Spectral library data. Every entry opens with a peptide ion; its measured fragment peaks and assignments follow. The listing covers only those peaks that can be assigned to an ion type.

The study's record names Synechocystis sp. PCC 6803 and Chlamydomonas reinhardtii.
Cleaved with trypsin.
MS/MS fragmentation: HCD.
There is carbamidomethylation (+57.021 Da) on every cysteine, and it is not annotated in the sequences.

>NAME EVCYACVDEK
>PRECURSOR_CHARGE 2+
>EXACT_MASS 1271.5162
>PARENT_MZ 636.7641
* 133.0429=94 imm. C(cam)
* 136.0753=26 imm. Y
* 201.1233=88 a2
* 258.1446=26 y2-18
* 276.1543=24 y2
* 371.1374=25 b3-18
* 650.2754=52 y5
* 721.3152=100 y6
* 884.3810=45 y7
* 1044.4156=53 y8
P(correct): 0.99

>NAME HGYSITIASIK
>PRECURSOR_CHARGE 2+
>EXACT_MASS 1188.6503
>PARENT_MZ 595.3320
* 130.0859=70 y1-17
* 147.1126=62 y1
* 195.0873=100 b2
* 659.3159=40 b6
* 772.3984=52 b7
* 912.4574=37 b9-18
* 930.4643=32 b9
* 1052.5901=65 y10
P(correct): 0.99